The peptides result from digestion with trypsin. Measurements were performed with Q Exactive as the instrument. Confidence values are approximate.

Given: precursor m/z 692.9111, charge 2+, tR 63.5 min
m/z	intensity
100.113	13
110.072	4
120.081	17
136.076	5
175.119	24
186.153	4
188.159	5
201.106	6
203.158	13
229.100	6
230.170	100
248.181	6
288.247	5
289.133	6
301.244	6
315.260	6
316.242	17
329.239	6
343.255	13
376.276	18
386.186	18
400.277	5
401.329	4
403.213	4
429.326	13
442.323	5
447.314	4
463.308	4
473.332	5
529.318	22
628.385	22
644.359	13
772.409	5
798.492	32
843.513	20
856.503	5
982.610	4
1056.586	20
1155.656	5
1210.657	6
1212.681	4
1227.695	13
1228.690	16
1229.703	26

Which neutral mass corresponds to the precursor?
In daltons, 1383.808, from (m/z − 1.00728) × 2.

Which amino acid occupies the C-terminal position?
Arginine (R).

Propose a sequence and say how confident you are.
(+229.16)-VAEVLGIAPMR
Posterior probability: 99%
Alternative assignments: none in contention

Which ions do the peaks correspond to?
y1 at 175.119, whole tag at 230.170, y2-NH3 at 289.133, a1 at 301.244, b1 at 329.239, y3-NH3 at 386.186, b2 at 400.277, y3 at 403.213, b3 at 529.318, b4 at 628.385, y6 at 644.359, b6 at 798.492, y8 at 856.503, b8 at 982.610, y10 at 1056.586

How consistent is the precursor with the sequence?
The deviation from the calculated m/z of 692.9128 is -2.5 ppm.

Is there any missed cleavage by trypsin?
The peptide contains none.

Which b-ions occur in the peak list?
b1, b2, b3, b4, b6 and b8.